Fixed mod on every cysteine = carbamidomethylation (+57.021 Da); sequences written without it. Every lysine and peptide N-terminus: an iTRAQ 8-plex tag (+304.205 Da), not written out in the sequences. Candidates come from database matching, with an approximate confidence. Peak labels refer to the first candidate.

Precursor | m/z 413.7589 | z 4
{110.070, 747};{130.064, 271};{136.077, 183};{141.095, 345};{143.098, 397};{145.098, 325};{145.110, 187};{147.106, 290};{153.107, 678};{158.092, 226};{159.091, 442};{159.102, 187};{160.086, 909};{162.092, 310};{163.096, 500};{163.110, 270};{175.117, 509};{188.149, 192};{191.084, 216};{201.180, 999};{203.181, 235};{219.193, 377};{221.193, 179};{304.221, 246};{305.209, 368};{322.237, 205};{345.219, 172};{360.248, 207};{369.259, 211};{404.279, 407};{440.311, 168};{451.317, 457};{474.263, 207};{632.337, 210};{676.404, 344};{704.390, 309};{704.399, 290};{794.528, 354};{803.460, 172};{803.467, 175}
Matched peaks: 175.117 [y1 +R], 345.219 [y3 +VA], 474.263 [y4 +E], 632.337 [y6 +SA], 369.259 [b1^2+ +K], 794.528 [b2 +G], 158.092 [y1-NH3], 305.209 [intact tag]
Likeliest peptide: KGLLSAEVAR (confidence 90%)
Modified residues: only the fixed ones
Precursor mass error: -10.7 ppm
Backbone bonds with an ion: 6 of 9
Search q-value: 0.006

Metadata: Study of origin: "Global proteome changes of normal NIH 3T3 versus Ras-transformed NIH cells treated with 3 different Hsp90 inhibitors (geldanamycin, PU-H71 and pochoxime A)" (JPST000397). The sample analysed here came from Mus musculus. Sample details: material: cultured fibroblast cells; time: 24 h treatment; medium: DMEM with 10% fetal bovine serum; mixed in run: normal NIH-3T3 and Ras-transformed NIH-3T3 cells treated with vehicle (DMSO), geldanamycin, PU-H71 or pochoxime A. Protein cleavage by trypsin. MS instrument: TripleTOF 5600.